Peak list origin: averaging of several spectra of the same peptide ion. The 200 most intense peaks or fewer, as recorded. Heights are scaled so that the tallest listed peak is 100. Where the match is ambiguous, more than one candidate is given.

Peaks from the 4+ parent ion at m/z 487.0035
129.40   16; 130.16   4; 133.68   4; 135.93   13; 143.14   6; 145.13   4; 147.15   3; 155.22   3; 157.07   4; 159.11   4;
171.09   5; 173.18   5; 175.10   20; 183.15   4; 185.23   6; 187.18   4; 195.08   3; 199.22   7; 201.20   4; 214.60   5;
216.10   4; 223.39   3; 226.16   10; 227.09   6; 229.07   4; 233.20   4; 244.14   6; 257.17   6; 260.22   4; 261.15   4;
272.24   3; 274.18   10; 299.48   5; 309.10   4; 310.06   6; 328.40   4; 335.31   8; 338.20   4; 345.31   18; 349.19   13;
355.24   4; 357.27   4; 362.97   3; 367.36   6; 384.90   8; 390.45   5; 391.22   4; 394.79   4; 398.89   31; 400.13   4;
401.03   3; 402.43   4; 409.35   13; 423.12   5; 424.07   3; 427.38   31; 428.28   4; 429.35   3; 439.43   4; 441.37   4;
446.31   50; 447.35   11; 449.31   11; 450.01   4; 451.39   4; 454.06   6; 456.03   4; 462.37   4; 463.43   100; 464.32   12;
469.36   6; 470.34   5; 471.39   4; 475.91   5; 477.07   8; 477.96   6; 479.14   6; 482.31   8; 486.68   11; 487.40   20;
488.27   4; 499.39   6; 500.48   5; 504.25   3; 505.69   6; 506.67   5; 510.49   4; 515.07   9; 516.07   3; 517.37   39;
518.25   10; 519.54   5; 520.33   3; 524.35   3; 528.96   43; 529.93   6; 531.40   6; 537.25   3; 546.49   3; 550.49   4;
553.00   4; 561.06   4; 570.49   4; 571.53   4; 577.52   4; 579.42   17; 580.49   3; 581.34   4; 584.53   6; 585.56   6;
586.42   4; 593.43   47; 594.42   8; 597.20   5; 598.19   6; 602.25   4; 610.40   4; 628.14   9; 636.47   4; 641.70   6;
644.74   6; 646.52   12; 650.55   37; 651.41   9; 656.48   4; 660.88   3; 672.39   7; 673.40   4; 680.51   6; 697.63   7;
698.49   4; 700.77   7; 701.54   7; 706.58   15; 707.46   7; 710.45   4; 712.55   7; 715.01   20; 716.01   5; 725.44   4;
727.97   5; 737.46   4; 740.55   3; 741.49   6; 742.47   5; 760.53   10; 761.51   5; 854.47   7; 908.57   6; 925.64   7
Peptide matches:
- RRGEVVVEMENEATAVR 99%
Mods: none
Elemental formula: C79H137N27O28S
Monoisotopic mass: 1943.9847 Da
Backbone bonds with an ion: 11 of 16
Explained peaks:
  175.10 y1+
  274.18 y2+
  345.31 y3+
  446.31 y4+
  517.37 y5+
  646.52 y6+
  760.53 y7+
  349.19 b6++
  398.89 b7++
  925.64 b8+
  463.43 b8++
  528.96 b9++
  593.43 b10++
  650.55 b11++
  715.01 b12++ or y13-H2O++
  447.35 y4+ isotope
  518.25 y5+ isotope
  761.51 y7+ isotope

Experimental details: The sample derives from Zea mays. Fragmentation mode: HCD. Fragment tolerance: 0.5 m/z.